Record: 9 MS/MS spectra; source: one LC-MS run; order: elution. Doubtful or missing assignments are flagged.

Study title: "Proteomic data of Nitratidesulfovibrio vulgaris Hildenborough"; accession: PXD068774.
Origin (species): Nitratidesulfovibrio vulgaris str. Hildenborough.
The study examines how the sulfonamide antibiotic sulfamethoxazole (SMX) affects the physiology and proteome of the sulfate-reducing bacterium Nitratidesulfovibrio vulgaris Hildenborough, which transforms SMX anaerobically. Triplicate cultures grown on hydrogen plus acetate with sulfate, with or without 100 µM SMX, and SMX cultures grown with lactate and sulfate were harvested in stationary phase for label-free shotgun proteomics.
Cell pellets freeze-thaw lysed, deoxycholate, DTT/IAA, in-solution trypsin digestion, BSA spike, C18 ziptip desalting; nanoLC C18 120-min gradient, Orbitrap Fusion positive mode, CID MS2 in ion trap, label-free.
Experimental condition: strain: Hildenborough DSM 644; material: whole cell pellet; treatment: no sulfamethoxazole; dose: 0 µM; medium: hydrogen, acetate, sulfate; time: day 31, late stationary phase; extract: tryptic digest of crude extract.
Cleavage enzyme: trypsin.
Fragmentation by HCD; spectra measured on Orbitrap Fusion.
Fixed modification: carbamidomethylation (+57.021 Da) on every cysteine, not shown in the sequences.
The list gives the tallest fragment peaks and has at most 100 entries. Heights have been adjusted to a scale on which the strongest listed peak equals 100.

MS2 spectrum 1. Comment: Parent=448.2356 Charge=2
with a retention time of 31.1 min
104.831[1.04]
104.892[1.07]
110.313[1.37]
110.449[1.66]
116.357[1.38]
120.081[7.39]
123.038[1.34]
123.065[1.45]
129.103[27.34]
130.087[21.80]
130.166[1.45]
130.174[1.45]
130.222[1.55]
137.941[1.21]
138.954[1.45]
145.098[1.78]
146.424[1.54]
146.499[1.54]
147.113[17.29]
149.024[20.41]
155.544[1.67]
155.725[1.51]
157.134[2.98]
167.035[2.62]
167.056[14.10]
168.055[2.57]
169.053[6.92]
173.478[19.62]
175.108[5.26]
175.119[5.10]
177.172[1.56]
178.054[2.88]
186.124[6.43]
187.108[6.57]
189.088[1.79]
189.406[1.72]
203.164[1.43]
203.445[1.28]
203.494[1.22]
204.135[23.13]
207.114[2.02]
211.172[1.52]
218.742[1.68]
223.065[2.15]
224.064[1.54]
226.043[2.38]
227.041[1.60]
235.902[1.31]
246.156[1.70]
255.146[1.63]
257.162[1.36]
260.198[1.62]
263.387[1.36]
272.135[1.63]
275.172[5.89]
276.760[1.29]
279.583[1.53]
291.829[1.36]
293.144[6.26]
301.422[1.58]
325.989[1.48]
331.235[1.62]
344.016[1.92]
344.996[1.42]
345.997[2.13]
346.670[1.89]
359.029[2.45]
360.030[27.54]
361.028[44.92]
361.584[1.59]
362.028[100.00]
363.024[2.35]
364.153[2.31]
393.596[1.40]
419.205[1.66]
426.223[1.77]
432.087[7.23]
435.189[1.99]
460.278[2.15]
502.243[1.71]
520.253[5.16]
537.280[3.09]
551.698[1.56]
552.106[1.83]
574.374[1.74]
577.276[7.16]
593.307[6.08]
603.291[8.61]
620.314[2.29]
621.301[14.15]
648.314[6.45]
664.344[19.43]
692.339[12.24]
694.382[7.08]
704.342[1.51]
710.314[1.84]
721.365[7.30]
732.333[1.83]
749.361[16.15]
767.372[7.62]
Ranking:
  RDFTTAGK, 0.99
PTMs: none
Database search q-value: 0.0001
Peak labels:
| m/z | ion |
|---|---|
| 147.113 | y1 |
| 204.135 | y2 |
| 275.172 | y3 |
| 272.135 | b2 |
| 419.205 | b3 |
| 520.253 | b4 |
| 621.301 | b5 |
| 692.339 | b6 |
| 346.670 | b6++ |
| 749.361 | b7 |
| 129.103 | y1-H2O |
| 130.087 | y1-NH3 |
| 186.124 | y2-H2O |
| 187.108 | y2-NH3 |
| 257.162 | y3-H2O |
| 502.243 | b4-H2O |
| 603.291 | b5-H2O |
| 732.333 | b7-NH3 |
| 593.307 | a5 |
| 664.344 | a6 |
| 721.365 | a7 |
| 364.153 | int. DFT |
| 120.081 | F immonium |

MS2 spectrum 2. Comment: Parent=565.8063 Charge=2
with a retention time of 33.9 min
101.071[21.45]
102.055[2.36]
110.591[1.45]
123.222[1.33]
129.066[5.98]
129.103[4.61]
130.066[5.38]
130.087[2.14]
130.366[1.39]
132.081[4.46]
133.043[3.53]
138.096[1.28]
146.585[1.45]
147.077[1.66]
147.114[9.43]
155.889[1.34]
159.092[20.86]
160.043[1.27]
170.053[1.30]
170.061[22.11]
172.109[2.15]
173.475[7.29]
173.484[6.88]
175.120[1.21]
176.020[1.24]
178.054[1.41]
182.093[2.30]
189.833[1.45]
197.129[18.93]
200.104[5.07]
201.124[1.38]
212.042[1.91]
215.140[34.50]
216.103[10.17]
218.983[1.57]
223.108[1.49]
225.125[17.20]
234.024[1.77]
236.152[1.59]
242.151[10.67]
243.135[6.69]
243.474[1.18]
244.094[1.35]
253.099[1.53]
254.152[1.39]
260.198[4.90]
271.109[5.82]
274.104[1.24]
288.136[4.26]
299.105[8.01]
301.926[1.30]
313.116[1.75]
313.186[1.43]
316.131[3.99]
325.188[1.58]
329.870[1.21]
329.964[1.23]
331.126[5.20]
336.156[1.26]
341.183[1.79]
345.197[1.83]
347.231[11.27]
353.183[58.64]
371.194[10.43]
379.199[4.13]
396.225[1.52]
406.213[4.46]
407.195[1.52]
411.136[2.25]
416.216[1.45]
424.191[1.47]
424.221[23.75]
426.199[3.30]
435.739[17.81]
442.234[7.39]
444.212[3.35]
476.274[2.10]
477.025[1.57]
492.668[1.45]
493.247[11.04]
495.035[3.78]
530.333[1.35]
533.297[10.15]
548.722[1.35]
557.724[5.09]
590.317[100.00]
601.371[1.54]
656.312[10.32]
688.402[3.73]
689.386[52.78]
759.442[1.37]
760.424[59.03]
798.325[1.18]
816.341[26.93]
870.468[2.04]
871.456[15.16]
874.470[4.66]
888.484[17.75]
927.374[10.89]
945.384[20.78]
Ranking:
  ELQAVGGESLK, 0.99
PTMs: none
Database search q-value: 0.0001
Peak labels:
| m/z | ion |
|---|---|
| 147.114 | y1 |
| 260.198 | y2 |
| 347.231 | y3 |
| 476.274 | y4 |
| 533.297 | y5 |
| 590.317 | y6 |
| 689.386 | y7 |
| 345.197 | y7++ |
| 760.424 | y8 |
| 888.484 | y9 |
| 243.135 | b2 |
| 371.194 | b3 |
| 442.234 | b4 |
| 129.103 | y1-H2O |
| 130.087 | y1-NH3 |
| 870.468 | y9-H2O |
| 871.456 | y9-NH3 |
| 435.739 | y9-H2O++ |
| 225.125 | b2-H2O |
| 353.183 | b3-H2O |
| 424.221 | b4-H2O |
| 102.055 | a1 |
| 215.140 | a2 |
| 172.109 | int. QA-CO |
| 200.104 | int. QA |
| 201.124 | int. SL |
| 242.151 | int. LQ |
| 244.094 | int. GGE |
| 274.104 | int. GES |
| 313.186 | int. LQA |
| 331.126 | int. GGES |
| 101.071 | Q immonium |

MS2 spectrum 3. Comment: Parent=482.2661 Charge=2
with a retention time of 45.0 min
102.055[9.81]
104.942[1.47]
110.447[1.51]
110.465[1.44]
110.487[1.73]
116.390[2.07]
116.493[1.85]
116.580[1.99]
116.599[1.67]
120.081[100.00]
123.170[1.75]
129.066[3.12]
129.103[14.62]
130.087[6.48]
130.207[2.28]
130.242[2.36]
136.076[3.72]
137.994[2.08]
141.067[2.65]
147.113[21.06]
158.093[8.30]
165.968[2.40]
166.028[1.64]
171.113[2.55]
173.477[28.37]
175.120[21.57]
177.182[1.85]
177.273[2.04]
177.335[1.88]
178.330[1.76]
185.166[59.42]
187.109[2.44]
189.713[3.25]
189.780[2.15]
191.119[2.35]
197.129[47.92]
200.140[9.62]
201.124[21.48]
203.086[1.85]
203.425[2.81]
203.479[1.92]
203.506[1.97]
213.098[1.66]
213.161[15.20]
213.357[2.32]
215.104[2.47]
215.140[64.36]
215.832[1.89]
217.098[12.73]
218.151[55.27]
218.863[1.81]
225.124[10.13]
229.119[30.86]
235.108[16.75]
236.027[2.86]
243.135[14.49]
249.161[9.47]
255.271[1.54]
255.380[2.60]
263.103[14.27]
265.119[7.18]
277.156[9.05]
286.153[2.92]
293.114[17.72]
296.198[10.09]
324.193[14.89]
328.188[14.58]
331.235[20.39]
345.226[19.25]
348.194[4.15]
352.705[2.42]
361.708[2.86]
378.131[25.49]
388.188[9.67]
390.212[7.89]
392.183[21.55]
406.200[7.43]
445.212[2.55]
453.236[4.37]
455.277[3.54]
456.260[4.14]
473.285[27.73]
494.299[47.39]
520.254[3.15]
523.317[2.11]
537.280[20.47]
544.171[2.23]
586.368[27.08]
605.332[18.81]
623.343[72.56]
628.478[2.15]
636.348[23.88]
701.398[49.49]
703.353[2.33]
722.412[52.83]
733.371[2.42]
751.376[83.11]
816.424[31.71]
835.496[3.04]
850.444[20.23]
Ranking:
  IVDVFSQR, 0.99
PTMs: none
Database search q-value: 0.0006
Peak labels:
| m/z | ion |
|---|---|
| 175.120 | y1 |
| 390.212 | y3 |
| 537.280 | y4 |
| 636.348 | y5 |
| 751.376 | y6 |
| 850.444 | y7 |
| 213.161 | b2 |
| 328.188 | b3 |
| 158.093 | y1-NH3 |
| 286.153 | y2-NH3 |
| 520.254 | y4-NH3 |
| 733.371 | y6-H2O |
| 185.166 | a2 |
| 120.081 | F immonium |
Probable second peptide in the scan: ELVEYIAK, charge 2, m/z 482.77; its peaks: y1 147.113, y2 218.151, b2 243.135, y3 331.235, y4 494.299, y5 623.343, y6 722.412, y7 835.496

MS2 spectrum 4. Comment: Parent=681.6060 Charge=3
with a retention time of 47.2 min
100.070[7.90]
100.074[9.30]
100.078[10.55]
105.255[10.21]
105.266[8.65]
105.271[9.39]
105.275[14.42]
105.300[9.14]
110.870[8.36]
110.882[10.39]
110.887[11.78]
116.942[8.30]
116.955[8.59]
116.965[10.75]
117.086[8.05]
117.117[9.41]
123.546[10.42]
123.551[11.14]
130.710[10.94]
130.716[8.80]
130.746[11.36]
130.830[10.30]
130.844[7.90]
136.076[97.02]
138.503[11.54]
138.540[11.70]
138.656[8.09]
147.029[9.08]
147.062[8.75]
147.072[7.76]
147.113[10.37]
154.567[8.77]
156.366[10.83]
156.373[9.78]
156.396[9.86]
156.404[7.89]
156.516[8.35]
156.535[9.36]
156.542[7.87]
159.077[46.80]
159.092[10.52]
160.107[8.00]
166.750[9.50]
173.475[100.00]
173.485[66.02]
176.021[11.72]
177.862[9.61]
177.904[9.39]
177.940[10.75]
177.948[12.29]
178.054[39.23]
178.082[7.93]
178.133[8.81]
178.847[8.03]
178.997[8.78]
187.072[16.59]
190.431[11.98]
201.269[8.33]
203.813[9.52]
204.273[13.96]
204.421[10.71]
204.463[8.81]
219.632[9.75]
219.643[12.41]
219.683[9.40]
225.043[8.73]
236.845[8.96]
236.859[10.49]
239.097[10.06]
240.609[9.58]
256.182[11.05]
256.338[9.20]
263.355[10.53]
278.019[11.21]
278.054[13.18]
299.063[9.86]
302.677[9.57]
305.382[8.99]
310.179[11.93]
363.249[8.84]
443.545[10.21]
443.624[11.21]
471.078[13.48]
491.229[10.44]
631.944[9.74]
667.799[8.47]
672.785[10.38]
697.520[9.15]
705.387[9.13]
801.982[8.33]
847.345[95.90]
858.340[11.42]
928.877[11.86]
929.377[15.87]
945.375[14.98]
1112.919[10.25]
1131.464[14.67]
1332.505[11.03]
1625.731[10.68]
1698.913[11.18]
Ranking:
  DAYSFDRDQSGCDESYK, 0.90
PTMs: only the fixed ones
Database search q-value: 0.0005
Peak labels:
| m/z | ion |
|---|---|
| 147.113 | y1 |
| 310.179 | y2 |
| 858.340 | y7 |
| 945.375 | y8 |
| 672.785 | y11++ |
| 847.345 | y14++ |
| 928.877 | y15++ |
| 187.072 | b2 |
| 159.077 | a2 |
| 136.076 | Y immonium |
| 929.377 | y15++ M+1 |

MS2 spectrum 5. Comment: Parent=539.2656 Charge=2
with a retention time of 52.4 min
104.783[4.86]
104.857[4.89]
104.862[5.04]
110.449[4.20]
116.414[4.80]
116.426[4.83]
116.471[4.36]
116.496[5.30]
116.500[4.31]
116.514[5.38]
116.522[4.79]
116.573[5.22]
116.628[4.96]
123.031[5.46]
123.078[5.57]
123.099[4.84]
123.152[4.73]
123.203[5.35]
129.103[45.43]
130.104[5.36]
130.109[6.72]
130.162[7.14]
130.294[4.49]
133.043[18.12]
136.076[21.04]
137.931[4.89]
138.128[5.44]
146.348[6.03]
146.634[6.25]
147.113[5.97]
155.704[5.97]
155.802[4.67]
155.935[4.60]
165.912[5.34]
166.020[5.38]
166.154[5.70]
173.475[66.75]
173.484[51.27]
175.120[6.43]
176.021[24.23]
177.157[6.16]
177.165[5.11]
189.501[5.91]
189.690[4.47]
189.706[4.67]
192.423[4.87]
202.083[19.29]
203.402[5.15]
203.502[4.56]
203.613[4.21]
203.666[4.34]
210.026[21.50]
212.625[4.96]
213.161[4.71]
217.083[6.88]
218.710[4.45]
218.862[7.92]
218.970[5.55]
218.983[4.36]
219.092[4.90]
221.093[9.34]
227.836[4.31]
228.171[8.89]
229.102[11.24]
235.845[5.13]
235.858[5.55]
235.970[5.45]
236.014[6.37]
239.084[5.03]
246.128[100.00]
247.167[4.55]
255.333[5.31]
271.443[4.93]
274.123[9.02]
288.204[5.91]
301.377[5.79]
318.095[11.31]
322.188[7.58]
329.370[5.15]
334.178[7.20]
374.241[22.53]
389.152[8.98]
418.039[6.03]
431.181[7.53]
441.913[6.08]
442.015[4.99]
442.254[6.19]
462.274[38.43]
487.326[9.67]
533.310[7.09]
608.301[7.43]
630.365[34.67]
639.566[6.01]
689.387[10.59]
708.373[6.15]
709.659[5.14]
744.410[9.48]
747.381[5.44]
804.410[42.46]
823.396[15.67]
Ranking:
  CLDSDIKGGL, 0.90
PTMs: only the fixed ones
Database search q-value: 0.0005
Peak labels:
| m/z | ion |
|---|---|
| 374.241 | y4 |
| 487.326 | y5 |
| 689.387 | y7 |
| 804.410 | y8 |
| 274.123 | b2 |
| 389.152 | b3 |
| 133.043 | a1 |
| 246.128 | a2 |
| 318.095 | int. DSD |
| 431.181 | int. LDSD |

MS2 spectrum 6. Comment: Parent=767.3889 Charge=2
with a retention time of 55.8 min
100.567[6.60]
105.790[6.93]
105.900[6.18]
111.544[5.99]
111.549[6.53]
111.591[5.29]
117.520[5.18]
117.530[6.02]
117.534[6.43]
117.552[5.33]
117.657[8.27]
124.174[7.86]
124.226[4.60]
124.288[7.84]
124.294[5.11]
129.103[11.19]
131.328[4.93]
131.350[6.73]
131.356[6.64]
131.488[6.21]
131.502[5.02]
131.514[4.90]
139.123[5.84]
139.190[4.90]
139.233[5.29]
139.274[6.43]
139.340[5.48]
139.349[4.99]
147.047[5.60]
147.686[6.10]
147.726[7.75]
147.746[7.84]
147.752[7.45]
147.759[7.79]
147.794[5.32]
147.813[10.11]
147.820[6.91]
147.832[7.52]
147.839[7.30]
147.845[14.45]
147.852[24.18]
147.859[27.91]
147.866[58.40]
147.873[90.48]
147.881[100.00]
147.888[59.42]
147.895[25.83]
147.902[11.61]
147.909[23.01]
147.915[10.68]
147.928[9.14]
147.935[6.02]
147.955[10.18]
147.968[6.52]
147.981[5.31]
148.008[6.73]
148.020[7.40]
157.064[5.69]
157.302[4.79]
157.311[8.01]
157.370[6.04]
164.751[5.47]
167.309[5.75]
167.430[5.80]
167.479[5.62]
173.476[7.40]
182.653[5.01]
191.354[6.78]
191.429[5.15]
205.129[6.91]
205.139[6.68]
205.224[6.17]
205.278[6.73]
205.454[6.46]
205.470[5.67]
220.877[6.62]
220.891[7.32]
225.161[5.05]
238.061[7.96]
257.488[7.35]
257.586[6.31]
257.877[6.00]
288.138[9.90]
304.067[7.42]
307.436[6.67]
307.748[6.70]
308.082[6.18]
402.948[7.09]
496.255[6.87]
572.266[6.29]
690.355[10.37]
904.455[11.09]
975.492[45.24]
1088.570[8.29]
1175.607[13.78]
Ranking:
  MGVASIADVTQTQGR, 0.90
PTMs: none
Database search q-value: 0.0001
Peak labels:
| m/z | ion |
|---|---|
| 690.355 | y6 |
| 904.455 | y8 |
| 975.492 | y9 |
| 1088.570 | y10 |
| 1175.607 | y11 |
| 288.138 | b3 |

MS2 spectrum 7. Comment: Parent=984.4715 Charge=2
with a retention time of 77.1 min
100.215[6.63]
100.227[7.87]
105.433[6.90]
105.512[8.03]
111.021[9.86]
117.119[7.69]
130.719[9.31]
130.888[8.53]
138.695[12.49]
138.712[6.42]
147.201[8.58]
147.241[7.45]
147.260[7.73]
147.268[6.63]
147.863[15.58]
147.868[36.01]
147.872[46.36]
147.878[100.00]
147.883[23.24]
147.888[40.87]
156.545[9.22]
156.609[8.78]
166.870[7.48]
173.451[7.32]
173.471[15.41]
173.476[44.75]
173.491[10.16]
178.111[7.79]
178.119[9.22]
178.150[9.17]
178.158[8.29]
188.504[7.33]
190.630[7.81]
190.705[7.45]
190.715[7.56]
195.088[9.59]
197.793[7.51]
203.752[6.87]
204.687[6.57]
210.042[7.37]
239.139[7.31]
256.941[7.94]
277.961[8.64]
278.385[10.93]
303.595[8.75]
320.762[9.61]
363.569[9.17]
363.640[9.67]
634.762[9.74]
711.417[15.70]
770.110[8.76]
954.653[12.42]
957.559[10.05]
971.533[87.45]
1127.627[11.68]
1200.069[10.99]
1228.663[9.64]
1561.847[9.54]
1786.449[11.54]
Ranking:
  LCDTMGYGVPYPGATLPR, 0.60
Peak labels:
| m/z | ion |
|---|---|
| 711.417 | y7 |
| 971.533 | y9 |
| 1127.627 | y11 |

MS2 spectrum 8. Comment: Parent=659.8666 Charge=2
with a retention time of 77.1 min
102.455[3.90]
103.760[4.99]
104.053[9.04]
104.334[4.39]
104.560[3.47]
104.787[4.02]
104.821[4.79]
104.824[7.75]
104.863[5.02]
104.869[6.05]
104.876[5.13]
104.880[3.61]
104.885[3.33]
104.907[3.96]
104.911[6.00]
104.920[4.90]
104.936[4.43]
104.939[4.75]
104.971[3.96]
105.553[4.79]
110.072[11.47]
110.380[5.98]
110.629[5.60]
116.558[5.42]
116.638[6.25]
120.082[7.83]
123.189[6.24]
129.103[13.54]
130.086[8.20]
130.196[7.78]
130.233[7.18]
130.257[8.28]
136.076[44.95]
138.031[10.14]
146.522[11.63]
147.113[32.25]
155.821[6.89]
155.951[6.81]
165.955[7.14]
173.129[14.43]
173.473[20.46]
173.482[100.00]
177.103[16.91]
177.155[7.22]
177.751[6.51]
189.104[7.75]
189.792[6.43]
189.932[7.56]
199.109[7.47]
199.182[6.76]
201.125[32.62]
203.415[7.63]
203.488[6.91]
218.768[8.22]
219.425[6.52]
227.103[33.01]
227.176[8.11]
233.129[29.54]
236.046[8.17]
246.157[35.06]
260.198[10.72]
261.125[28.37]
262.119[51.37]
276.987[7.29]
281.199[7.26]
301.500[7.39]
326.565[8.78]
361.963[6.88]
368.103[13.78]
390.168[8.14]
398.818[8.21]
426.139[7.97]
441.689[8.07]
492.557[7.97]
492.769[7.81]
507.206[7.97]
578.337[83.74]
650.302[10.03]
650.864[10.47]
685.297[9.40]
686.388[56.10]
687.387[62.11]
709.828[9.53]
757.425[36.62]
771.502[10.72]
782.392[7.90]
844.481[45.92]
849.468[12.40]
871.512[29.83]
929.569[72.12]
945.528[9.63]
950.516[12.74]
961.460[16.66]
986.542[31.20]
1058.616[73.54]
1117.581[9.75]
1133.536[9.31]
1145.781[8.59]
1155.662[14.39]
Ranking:
  YPEGTILEGVIK, 0.99
PTMs: none
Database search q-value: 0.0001
Peak labels:
| m/z | ion |
|---|---|
| 147.113 | y1 |
| 260.198 | y2 |
| 771.502 | y7 |
| 929.569 | y9 |
| 1058.616 | y10 |
| 1155.662 | y11 |
| 578.337 | y11++ |
| 261.125 | b2 |
| 390.168 | b3 |
| 129.103 | y1-H2O |
| 130.086 | y1-NH3 |
| 233.129 | a2 |
| 650.864 | precursor-H2O++ |
| 136.076 | Y immonium |

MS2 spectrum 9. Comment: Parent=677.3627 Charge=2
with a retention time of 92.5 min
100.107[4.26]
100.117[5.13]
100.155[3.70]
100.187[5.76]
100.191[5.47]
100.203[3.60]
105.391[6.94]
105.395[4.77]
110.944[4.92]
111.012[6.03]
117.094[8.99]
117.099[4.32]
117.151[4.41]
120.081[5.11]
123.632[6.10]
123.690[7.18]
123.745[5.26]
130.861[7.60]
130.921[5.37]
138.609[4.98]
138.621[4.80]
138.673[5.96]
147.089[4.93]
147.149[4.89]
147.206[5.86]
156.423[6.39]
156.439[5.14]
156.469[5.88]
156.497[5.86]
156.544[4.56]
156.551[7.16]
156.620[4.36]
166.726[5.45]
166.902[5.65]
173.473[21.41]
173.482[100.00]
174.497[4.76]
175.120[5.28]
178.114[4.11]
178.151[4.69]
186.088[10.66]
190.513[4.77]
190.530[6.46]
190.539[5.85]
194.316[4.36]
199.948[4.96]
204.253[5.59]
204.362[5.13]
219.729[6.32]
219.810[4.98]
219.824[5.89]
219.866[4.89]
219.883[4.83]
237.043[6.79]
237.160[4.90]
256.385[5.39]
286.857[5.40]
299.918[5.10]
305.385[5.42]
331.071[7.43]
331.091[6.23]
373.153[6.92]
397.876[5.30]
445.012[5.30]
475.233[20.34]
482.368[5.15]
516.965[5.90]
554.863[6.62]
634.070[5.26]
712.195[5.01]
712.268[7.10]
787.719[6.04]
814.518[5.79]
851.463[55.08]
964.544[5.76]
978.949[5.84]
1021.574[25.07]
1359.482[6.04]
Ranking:
  ANFGIGLTYLER, 0.90
PTMs: none
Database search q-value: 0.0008
Peak labels:
| m/z | ion |
|---|---|
| 175.120 | y1 |
| 851.463 | y7 |
| 964.544 | y8 |
| 1021.574 | y9 |
| 186.088 | b2 |
| 373.153 | b4-NH3 |
| 120.081 | F immonium |